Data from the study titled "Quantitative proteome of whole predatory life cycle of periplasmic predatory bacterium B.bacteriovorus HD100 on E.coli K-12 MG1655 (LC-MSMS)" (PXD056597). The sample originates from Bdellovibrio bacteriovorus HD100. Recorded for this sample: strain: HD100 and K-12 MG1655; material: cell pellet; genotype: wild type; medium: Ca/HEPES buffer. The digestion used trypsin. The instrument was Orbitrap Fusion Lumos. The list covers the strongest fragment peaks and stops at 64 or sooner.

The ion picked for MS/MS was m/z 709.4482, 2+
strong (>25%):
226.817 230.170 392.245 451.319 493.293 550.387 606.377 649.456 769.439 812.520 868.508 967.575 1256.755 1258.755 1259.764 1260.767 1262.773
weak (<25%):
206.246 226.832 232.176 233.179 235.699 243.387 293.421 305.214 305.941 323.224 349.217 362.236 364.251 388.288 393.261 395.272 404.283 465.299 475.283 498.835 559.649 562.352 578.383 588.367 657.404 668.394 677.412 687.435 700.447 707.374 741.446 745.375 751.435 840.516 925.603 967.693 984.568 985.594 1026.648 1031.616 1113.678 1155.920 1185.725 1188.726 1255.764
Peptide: (tmtpro)-STIYVVK(tmtpro) (prob. 0.99)
Modifications: a TMTpro tag on the N-terminus and a TMTpro tag on K7
Mass error: -1.3 ppm
Share of listed intensity explained: 62%
Organism: Bdellovibrio bacteriovorus
Precursor neutral mass: 1416.882 Da
Residues whose order the peaks leave open: none
Marked peaks: 305.214 [whole tag], 364.251 [a1], 392.245 [b1], 451.319 [y1], 465.299 [a2], 475.283 [b2-H2O], 493.293 [b2], 550.387 [y2], 578.383 [a3], 588.367 [b3-H2O], 606.377 [b3], 649.456 [y3], 700.447 [precursor-H2O++], 741.446 [a4], 751.435 [b4-H2O], 769.439 [b4], 812.520 [y4], 840.516 [a5], 868.508 [b5], 925.603 [y5], 967.575 [b6], 1026.648 [y6]